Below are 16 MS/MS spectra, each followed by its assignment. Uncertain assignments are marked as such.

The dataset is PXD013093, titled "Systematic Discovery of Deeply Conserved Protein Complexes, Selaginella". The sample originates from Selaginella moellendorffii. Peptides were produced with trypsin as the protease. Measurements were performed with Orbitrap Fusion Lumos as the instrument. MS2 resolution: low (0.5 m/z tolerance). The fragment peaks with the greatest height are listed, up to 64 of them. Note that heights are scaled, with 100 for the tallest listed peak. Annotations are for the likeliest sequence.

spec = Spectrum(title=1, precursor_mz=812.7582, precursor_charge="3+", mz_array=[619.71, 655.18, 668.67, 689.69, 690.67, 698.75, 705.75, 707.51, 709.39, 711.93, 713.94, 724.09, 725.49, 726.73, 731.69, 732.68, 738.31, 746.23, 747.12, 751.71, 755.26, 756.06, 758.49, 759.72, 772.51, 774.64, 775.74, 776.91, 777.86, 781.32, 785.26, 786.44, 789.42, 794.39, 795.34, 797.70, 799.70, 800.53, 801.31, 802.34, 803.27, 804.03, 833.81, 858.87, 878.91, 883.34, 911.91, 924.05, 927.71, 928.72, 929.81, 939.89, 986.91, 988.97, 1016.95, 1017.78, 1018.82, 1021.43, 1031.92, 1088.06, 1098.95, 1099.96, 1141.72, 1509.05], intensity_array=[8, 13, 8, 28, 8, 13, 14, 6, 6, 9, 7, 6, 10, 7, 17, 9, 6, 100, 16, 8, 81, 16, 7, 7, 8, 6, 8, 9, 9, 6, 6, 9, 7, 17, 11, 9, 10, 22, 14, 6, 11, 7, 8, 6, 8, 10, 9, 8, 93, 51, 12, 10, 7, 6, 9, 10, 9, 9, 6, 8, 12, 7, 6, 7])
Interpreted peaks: none
Peptide matches: not identified
Neutral mass: 2435.253 Da

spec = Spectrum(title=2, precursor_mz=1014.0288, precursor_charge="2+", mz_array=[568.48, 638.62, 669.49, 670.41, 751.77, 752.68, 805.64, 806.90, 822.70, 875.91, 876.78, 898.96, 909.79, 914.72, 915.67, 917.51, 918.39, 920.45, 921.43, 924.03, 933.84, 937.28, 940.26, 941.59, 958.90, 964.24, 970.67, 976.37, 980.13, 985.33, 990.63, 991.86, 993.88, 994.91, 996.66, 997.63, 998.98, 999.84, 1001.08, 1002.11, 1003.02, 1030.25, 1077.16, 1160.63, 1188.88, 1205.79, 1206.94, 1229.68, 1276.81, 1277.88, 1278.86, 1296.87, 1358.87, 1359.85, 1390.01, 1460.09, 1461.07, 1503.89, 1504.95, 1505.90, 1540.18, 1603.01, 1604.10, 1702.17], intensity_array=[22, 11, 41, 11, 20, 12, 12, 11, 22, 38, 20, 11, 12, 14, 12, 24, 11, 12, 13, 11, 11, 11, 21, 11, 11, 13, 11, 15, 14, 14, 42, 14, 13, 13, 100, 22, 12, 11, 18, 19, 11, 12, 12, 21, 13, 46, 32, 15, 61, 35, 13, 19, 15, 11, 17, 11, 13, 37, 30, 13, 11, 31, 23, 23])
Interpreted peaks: y5 = 568.48, y6 +T = 669.49, y9 +C(triox)GL = 990.63, y11 +SQ = 1205.79, y12 +A = 1276.81, y13 +I = 1390.01, y14 +N = 1503.89, y15 +V = 1603.01, y16 +V = 1702.17, b6 = 638.62, b7 +I = 751.77, b8 +A = 822.70, b9 +S = 909.79, b11 +QC(triox) = 1188.88, b13 +GL = 1358.87, b14 +T = 1460.09, y6+i = 670.41, y11+i = 1206.94, y12+i = 1277.88, b13+i = 1359.85, b14+i = 1461.07, y14+i = 1504.95
Peptide matches:
1) VLLVVNIASQC(triox)GLTSGNYK (confidence 90%)
Theoretical neutral mass: 2026.0405 Da
Precursor error: +1.3 ppm
Neutral mass: 2026.043 Da

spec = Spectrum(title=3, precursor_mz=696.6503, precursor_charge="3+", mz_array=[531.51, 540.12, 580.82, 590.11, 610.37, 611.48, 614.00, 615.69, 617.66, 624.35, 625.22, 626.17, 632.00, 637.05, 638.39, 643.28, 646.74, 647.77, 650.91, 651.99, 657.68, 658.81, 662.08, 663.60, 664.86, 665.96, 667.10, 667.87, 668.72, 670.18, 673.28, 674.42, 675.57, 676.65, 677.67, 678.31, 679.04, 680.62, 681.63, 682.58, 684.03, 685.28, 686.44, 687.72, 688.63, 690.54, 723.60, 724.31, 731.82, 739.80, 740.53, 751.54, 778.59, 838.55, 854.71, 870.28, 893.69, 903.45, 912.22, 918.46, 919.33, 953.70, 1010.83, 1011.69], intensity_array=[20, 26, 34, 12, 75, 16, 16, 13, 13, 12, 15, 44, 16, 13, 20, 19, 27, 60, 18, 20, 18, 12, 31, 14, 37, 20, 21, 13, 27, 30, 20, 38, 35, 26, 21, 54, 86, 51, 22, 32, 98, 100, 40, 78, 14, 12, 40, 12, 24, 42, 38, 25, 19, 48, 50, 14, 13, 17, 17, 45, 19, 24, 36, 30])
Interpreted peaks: y5 = 610.37, y6 +L = 723.60, y7 +D = 838.55, y8 +N(deam) = 953.70, y16(2+) = 854.71, y17(2+) +D = 912.22, b7 = 778.59, b8 +D = 893.69, b10(2+) +GQ = 540.12, b12(2+) +GN(deam) = 626.17, y5+i = 611.48
Peptide matches:
1) KHDPTQADGQGN(deam)DLGSQYR (confidence 40%)
2) KHDPTQADGQGN(deam)DIGSQYR (confidence 40%)
3) KHDPTQADGQ(deam)GNDLGSQYR (confidence 5%)
Neutral mass: 2086.929 Da

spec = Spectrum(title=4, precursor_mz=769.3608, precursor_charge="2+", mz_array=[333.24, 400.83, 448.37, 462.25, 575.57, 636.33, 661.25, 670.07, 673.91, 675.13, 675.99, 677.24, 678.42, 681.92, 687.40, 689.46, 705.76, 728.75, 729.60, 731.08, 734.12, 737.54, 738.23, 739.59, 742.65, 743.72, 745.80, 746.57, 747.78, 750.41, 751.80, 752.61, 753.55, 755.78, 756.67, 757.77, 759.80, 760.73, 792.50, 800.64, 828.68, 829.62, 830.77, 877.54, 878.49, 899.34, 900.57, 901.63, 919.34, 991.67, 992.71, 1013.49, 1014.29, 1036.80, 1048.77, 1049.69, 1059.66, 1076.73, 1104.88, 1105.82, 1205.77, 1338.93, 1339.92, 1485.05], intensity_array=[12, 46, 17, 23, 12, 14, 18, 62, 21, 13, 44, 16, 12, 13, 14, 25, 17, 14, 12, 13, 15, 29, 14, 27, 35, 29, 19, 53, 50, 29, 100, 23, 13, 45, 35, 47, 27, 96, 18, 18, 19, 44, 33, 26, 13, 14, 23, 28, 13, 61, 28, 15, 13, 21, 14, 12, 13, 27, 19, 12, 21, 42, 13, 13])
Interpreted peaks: y2 +WK = 333.24, y3 +E = 462.25, y4 +I = 575.57, y5 +N = 689.46, y6 +G = 746.57, y7 +M = 877.54, y8 +N = 991.67, y9 +I = 1104.88, y11 +SM(ox) = 1338.93, y11(2+) = 670.07, y12(2+) +Q = 734.12, b7 = 792.50, b10 +GNI = 1076.73, b11 +E = 1205.77, b10-NH3 = 1059.66, precursor-H2O(2+) = 760.73, y7+i = 878.49, y8+i = 992.71, y9+i = 1105.82, y11+i = 1339.92
Peptide matches:
1) AQSM(ox)INMGNIEWK (confidence 99%)
Theoretical neutral mass: 1536.7065 Da
Precursor error: +0.4 ppm
Neutral mass: 1536.707 Da

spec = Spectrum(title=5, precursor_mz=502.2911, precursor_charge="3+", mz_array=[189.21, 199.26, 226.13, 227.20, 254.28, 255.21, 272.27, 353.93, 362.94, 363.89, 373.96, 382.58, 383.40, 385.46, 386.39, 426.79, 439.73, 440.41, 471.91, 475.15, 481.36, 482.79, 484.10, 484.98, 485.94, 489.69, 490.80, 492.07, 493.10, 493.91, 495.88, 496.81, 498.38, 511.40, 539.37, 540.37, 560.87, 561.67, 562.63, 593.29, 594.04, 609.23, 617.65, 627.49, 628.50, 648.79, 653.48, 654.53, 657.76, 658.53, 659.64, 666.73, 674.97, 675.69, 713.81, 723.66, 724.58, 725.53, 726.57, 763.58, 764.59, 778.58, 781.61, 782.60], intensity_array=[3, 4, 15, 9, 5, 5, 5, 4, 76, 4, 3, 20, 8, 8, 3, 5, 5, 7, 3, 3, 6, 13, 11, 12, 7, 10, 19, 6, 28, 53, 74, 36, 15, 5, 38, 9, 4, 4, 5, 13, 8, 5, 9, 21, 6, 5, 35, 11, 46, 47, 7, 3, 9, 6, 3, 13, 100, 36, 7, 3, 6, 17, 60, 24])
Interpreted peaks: y2 +PR = 272.27, y3 +L = 385.46, y4 +L = 498.38, y5 +E = 627.49, y6 +P = 724.58, y6(2+) = 362.94, y8(2+) +NK = 484.10, y12(2+) = 674.97, b4 = 440.41, b5 +V = 539.37, b6 +N = 653.48, b7 +K = 781.61, b10(2+) +PEL = 560.87, b11(2+) or y11-H2O(2+) = 617.65, b5+i = 540.37, y5+i = 628.50, b6+i = 654.53, y6+i = 725.53, b7+i = 782.60
Peptide matches:
1) RPEGVNKPELLPR (confidence 99%)
Theoretical neutral mass: 1503.8522 Da
Precursor error: -0.5 ppm
Species: Selaginella moellendorffii
Neutral mass: 1503.851 Da

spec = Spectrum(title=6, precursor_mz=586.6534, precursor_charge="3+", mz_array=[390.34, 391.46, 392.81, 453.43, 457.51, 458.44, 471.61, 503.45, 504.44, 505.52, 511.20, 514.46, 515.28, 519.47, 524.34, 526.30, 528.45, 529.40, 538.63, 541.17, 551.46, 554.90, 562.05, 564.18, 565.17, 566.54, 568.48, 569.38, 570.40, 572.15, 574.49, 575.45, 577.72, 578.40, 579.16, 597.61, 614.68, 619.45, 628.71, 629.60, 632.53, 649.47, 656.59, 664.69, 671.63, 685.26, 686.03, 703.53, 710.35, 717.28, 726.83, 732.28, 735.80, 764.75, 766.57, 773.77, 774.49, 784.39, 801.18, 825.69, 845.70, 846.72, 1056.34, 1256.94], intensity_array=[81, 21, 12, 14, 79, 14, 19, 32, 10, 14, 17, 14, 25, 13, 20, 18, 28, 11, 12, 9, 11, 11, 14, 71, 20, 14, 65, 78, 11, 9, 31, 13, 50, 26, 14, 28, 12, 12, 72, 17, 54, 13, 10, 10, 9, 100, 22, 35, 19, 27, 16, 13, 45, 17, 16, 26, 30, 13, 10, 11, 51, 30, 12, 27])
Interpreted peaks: y3 +TNR = 390.34, y4 +I = 503.45, y5 +E = 632.53, y6 +A = 703.53, y8(2+) +PI = 457.51, y12(2+) = 717.28, y13(2+) +L = 773.77, b6 = 774.49, b7 +A = 845.70, b9(2+) +PI = 528.45, b10(2+) +A = 564.18, b11(2+) +E = 628.71, b12(2+) +I = 685.26, b13(2+) +T = 735.80, b9-H2O(2+) = 519.47, b10-H2O(2+) = 554.90, b11-H2O(2+) = 619.45, y3+i = 391.46, y4+i = 504.44, b7+i = 846.72
Peptide matches:
1) VLLW(kyn)EEAPIAEITNR (confidence 85%)
Theoretical neutral mass: 1756.9360 Da
Precursor error: +1.4 ppm
Neutral mass: 1756.938 Da

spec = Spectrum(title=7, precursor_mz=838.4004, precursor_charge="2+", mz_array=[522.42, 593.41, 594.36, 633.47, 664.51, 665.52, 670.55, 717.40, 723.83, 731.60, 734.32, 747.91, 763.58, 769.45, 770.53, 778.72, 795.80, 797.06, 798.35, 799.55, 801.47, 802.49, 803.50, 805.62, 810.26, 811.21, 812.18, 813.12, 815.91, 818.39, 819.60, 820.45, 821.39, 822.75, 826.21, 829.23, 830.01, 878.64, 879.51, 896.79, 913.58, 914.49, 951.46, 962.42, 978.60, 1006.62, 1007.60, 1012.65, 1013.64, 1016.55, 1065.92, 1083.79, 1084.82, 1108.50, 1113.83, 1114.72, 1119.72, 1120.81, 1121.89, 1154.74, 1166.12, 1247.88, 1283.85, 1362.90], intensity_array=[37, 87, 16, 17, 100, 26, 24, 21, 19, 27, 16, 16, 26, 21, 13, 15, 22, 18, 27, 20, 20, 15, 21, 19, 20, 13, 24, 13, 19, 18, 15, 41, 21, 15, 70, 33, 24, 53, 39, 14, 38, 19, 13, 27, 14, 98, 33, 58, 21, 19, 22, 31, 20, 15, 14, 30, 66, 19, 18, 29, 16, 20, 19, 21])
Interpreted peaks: y3 +EW(diox)R = 522.42, y4 +A = 593.41, y5 +A = 664.51, y6 +V = 763.58, y7 +D = 878.64, y8 +Q = 1006.62, y9 +L = 1119.72, y10 +Q = 1247.88, y11 +D = 1362.90, y12(2+) +V = 731.60, b6 = 670.55, b8 +QD = 913.58, b9 +V = 1012.65, b10 +A = 1083.79, b11 +A = 1154.74, b12 +E = 1283.85, precursor-H2O(2+) = 829.23, y4+i = 594.36, y5+i = 665.52, b8+i = 914.49, y8+i = 1007.60, b9+i = 1013.64, b10+i = 1084.82, y9+i = 1120.81
Peptide matches:
1) VDVDQLQDVAAEW(diox)R (confidence 85%)
Theoretical neutral mass: 1674.7849 Da
Precursor error: +0.8 ppm
Species: Selaginella moellendorffii
Neutral mass: 1674.786 Da

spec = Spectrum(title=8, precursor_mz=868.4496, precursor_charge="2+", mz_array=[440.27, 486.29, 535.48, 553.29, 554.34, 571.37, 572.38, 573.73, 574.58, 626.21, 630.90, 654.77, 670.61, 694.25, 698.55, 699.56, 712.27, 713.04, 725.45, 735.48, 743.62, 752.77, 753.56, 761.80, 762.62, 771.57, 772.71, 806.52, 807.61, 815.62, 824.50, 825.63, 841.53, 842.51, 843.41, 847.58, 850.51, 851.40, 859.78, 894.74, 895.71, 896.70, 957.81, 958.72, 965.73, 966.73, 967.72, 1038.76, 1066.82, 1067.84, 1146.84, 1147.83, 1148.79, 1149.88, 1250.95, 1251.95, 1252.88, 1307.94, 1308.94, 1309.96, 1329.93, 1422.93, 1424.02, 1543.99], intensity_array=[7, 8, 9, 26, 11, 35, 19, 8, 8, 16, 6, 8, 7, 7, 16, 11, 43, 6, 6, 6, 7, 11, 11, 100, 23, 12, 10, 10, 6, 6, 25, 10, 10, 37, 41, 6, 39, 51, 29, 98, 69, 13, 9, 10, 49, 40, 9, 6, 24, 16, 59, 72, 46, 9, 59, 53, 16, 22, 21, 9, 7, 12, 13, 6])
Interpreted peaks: y4 = 535.48, y5 +Y = 698.55, y7 +PV = 894.74, y8 +A = 965.73, y9 +T = 1066.82, y11 +PS = 1250.95, y11(2+) = 626.21, y12 +G = 1307.94, y12(2+) = 654.77, y13 +N(deam) = 1422.93, y13(2+) = 712.27, y14(2+) +V = 761.80, b5 = 486.29, b7 +PS = 670.61, b8 +T = 771.57, b9 +A = 842.51, b11 +PV = 1038.76, b13 +YQ = 1329.93, y14-H2O(2+) = 752.77, b9-H2O = 824.50, a8 = 743.62, precursor-H2O(2+) = 859.78, b9-H2O+i = 825.63, y7+i = 895.71, y9+i = 1067.84, y11+i = 1251.95, y12+i = 1308.94, y13+i = 1424.02
Peptide matches:
1) VDVN(deam)GPSTAPVYQFLK (confidence 85%)
Theoretical neutral mass: 1734.8829 Da
Precursor error: +1.0 ppm
Neutral mass: 1734.885 Da

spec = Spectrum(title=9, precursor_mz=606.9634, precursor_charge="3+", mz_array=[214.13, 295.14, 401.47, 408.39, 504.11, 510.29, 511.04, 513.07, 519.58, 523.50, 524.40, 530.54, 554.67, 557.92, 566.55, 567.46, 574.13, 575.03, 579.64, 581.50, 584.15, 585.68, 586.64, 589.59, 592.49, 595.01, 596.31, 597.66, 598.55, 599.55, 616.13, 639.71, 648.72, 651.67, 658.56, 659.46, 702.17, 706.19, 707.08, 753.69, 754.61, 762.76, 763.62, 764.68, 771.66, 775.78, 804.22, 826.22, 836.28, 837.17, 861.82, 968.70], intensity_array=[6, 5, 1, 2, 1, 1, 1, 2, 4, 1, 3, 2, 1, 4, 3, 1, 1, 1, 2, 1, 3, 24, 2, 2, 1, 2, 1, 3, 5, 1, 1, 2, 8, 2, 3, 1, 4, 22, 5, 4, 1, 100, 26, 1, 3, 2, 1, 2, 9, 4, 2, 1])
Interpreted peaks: y5 = 658.56, y6 +L = 771.66, y8(2+) +EH = 519.58, y9(2+) +E = 584.15, y10(2+) +E = 648.72, y11(2+) +D = 706.19, y12(2+) +L = 762.76, y13(2+) +M(ox) = 836.28, y13(3+) = 557.92, b2 +FM(ox) = 295.14, b8(2+) = 524.40, y5+i = 659.46
Peptide matches:
1) FM(ox)LDEEEHLQELLR as its M+1 isotope (confidence 98%)
Theoretical neutral mass: 1816.8666 Da
Species: Selaginella moellendorffii
Neutral mass: 1817.868 Da (M+1 peak)

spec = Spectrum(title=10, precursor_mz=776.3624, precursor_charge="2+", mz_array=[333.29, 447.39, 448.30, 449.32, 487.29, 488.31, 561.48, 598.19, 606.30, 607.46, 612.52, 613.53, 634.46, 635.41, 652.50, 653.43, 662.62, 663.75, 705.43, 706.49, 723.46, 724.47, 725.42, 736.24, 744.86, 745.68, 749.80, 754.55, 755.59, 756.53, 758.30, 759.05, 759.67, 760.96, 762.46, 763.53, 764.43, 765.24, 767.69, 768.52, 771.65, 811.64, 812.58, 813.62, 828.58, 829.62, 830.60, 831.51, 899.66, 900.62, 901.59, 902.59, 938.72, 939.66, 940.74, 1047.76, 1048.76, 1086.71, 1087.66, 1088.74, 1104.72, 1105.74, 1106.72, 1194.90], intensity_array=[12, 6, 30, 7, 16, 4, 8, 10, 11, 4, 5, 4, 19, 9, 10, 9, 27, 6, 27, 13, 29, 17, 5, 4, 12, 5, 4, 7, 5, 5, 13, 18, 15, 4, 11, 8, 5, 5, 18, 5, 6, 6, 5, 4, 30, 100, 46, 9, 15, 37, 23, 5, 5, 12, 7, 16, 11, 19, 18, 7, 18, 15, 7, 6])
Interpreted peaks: y3 +SAR = 333.29, y4 +N(deam) = 448.30, y5 +I = 561.48, y8 +GPN = 829.62, y9 +A = 900.62, y10 +F = 1047.76, y11 +M(ox) = 1194.90, y11(2+) = 598.19, y12(2+) +E = 662.62, b5 = 652.50, b6 +A = 723.46, b10 = 1104.72, y7-H2O = 754.55, y8-H2O = 811.64, b4-H2O = 487.29, b5-H2O = 634.46, b6-H2O = 705.43, b7-H2O = 762.46, b10-H2O = 1086.71, precursor-H2O(2+) = 767.69, y4+i = 449.32, b4-H2O+i = 488.31, b5-H2O+i = 635.41, b6-H2O+i = 706.49, b6+i = 724.47, y8+i = 830.60, y9+i = 901.59, y10+i = 1048.76, b10+i = 1105.74
Peptide matches:
1) EVEM(ox)FAGPNIN(deam)SAR (confidence 90%)
2) EVEM(ox)FAGPN(deam)INSAR (confidence 5%)
Theoretical neutral mass: 1550.7035 Da
Precursor error: +4.3 ppm
Species: Selaginella moellendorffii
Neutral mass: 1550.710 Da

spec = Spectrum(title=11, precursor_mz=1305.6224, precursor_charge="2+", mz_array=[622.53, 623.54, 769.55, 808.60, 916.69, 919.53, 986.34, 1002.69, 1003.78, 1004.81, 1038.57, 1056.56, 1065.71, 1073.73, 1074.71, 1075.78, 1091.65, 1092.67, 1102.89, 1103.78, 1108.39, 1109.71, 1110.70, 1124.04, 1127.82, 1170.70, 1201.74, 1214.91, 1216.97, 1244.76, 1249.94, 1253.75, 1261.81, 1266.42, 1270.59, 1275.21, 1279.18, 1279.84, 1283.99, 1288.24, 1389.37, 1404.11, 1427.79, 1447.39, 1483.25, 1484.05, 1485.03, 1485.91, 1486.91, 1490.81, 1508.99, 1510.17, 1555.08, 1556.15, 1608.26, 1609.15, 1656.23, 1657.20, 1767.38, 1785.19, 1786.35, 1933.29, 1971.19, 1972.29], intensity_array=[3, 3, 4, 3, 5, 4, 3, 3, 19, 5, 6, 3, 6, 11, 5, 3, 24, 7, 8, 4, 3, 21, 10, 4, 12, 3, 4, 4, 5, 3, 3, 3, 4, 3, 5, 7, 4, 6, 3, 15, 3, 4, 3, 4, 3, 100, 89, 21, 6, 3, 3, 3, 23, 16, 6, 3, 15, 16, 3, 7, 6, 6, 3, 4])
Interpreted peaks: y6 = 622.53, y8 +FF = 916.69, y9 +S = 1003.78, y10 +V = 1102.89, y14 = 1484.05, y15 +A = 1555.08, y16 +T = 1656.23, y17 +E = 1785.19, b12 = 1127.82, b16 = 1508.99, b9-H2O = 808.60, b12-H2O = 1109.71, b20-H2O = 1971.19, b20-NH3 = 1972.29, y9+i = 1004.81, y10+i = 1103.78, b12-H2O+i = 1110.70, y14+i = 1485.03, y15+i = 1556.15, y16+i = 1657.20, y17+i = 1786.35
Peptide matches:
1) GTSTSGTSFETAPGNIVSFFGYASPK (confidence 90%)
Theoretical neutral mass: 2609.2286 Da
Precursor error: +0.6 ppm
Species: Selaginella moellendorffii
Neutral mass: 2609.230 Da

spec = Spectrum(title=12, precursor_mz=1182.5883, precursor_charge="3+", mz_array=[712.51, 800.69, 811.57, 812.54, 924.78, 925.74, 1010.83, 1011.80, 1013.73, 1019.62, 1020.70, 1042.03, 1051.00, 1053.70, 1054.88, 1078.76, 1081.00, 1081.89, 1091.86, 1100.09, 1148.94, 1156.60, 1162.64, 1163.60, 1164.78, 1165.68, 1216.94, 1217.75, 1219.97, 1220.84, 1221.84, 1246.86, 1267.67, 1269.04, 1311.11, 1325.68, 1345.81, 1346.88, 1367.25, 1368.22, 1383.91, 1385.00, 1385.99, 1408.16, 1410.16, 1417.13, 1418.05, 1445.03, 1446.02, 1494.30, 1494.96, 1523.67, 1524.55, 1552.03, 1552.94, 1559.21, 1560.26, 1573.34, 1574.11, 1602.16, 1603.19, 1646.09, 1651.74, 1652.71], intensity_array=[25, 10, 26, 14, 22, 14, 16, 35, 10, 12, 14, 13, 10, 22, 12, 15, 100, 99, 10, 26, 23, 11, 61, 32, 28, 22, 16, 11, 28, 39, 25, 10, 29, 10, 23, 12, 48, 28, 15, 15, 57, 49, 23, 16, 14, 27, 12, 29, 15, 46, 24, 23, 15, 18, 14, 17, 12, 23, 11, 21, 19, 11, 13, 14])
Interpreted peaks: y6 = 712.51, y7 +V = 811.57, y8 +L = 924.78, y9 +E = 1053.70, y11 +EY = 1345.81, y12 +V = 1445.03, y26(2+) = 1494.30, y27(2+) +D = 1552.03, b22(2+) = 1246.86, b28(2+) = 1573.34, y21-H2O(2+) = 1220.84, b20-H2O(2+) = 1091.86, y7+i = 812.54, y8+i = 925.74, y9+i = 1054.88, y11+i = 1346.88
Peptide matches:
1) IEVTDPADFVVKEDNN(deam)LSLVEYELVNVVDEH as its M+1 isotope (confidence 50%)
2) IEVTDPADFVVKEDN(deam)NLSLVEYELVNVVDEH as its M+1 isotope (confidence 40%)
Species: Selaginella moellendorffii
Neutral mass: 3544.743 Da (M+1 peak)

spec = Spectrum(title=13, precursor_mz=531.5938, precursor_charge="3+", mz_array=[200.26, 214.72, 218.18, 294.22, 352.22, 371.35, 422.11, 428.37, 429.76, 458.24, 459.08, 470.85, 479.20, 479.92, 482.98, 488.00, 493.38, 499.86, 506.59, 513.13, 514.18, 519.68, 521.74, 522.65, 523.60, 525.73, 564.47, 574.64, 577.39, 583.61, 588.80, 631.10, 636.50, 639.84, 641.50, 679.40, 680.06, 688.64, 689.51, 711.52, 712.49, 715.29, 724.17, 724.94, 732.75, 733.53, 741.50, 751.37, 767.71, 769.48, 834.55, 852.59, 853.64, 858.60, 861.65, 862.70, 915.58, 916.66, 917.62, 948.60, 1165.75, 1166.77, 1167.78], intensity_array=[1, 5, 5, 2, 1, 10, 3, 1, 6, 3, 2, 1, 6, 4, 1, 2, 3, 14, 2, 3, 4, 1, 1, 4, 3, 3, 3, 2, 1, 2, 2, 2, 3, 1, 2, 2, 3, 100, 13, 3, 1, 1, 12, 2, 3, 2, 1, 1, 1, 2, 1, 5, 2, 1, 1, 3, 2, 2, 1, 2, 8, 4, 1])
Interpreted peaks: y2 +AK = 218.18, y5 +W(kyn)LD = 636.50, y7 +TD = 852.59, y10 +PTD = 1165.75, y10(2+) = 583.61, b6(2+) = 371.35, b7(2+) +T = 422.11, b10(2+) +DW(kyn)L = 631.10, b11(2+) +D = 688.64, b12(2+) +A = 724.17, y7+i = 853.64, y10+i = 1166.77
Peptide matches:
1) RRDPTDTDW(kyn)LDAK (confidence 90%)
Theoretical neutral mass: 1591.7590 Da
Precursor error: +0.3 ppm
Neutral mass: 1591.760 Da

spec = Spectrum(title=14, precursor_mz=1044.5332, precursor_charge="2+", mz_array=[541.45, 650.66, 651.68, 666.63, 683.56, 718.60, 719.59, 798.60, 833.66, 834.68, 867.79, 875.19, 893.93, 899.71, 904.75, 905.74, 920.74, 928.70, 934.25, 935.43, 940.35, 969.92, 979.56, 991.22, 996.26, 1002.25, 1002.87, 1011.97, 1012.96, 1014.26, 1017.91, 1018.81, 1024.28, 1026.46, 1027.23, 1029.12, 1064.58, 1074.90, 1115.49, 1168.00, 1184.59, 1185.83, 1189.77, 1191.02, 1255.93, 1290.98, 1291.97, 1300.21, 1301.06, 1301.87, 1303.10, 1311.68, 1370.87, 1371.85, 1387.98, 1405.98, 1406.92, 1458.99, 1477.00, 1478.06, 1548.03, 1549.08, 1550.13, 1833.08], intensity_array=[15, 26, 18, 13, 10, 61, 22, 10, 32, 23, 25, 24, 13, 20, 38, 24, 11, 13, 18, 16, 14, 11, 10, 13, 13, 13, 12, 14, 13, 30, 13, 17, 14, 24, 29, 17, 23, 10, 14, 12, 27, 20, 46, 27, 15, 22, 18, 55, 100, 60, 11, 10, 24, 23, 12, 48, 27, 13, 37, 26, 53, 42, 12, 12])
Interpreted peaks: y6 = 718.60, y7 +D = 833.66, y8 +A = 904.75, y9 +L = 1017.91, y10 +G = 1074.90, y11 +N(deam) = 1189.77, y12 +T = 1290.98, y13 +D = 1405.98, y14 +A = 1477.00, y15 +A = 1548.03, b5 = 541.45, b7 +AA = 683.56, b8 +D = 798.60, b9 +T = 899.71, b12 +N(deam)GL = 1184.59, b13 +A = 1255.93, b14 +D = 1370.87, y13-H2O = 1387.98, y14-H2O = 1458.99, b7-NH3 = 666.63, y6+i = 719.59, y8+i = 905.74, y12+i = 1291.97, b14+i = 1371.85, y13+i = 1406.92, y14+i = 1478.06, y15+i = 1549.08
Peptide matches:
1) AENLIAADTN(deam)GLADPYAVLR (confidence 99%)
Theoretical neutral mass: 2087.0535 Da
Precursor error: -0.8 ppm
Neutral mass: 2087.052 Da

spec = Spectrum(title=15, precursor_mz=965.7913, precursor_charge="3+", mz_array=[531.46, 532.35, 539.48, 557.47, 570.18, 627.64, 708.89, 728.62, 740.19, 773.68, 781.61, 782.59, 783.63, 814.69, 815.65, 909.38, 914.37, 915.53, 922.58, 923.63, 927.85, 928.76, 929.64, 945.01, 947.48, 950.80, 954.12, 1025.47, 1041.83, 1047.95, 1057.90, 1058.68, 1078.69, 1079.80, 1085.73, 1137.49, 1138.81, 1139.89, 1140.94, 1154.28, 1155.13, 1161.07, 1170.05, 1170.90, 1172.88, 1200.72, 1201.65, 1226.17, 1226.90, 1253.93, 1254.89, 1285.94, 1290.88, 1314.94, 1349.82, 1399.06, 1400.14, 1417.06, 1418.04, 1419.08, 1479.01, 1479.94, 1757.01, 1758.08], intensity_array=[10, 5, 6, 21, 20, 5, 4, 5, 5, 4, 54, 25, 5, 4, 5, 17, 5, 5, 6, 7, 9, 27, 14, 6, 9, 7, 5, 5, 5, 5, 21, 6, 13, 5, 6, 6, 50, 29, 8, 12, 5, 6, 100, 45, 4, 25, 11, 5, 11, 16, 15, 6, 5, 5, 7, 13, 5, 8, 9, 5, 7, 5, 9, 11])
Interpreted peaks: y7 = 781.61, y8 +F = 928.76, y9 +L = 1041.83, y10 +P = 1138.81, y10(2+) = 570.18, y11 +D = 1253.93, y11(2+) = 627.64, y13(2+) +EY = 773.68, y16(2+) +GDV = 909.38, y18(2+) +NY = 1047.95, y21(2+) +LPM(ox) = 1226.17, b5 = 557.47, b8 +PM(ox)N = 915.53, b9 +Y = 1078.69, b12 +GDV = 1349.82, b13(2+) +E = 740.19, b15 +YD = 1757.01, b16(2+) +P = 927.85, b18(2+) +LF = 1057.90, b5-H2O = 539.48, y7+i = 782.59, y8+i = 929.64, b9+i = 1079.80, y10+i = 1139.89, y11+i = 1254.89, b15+i = 1758.08
Peptide matches:
1) SVEQLPM(ox)NYGDVEYDPLFPFGYGLK as its M+1 isotope (confidence 55%)
2) SVEQLPM(ox)N(deam)YGDVEYDPLFPFGYGLK (confidence 40%)
Neutral mass: 2894.352 Da (M+1 peak)

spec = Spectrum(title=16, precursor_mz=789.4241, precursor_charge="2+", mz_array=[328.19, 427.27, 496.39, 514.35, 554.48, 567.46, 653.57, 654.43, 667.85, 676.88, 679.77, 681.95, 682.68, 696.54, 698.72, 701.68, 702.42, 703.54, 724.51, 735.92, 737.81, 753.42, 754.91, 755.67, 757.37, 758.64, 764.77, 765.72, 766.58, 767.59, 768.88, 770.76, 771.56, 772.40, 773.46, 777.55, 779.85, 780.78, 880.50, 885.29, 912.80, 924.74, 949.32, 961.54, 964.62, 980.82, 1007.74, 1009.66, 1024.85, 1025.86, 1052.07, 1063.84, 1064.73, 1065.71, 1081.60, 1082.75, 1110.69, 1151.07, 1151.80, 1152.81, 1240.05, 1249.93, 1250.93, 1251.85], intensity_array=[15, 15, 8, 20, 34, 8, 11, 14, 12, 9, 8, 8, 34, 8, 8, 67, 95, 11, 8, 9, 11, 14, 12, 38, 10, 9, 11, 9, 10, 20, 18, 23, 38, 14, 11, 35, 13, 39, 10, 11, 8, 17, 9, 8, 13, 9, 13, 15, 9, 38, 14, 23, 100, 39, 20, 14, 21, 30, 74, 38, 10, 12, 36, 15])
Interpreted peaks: y5 = 567.46, y6 +S = 654.43, y7 +L = 767.59, y10 +PSI = 1064.73, y11 +S = 1151.80, y12 +V = 1250.93, y13(2+) +I = 682.68, b5 = 514.35, b7 +PS = 698.72, b9 +IL = 924.74, precursor-H2O(2+) = 780.78, y10+i = 1065.71, y11+i = 1152.81, y12+i = 1251.85
Peptide matches:
1) DVIVSPSILSAN(deam)FSK (confidence 95%)
Theoretical neutral mass: 1576.8348 Da
Precursor error: -0.8 ppm
Species: Selaginella moellendorffii
Neutral mass: 1576.834 Da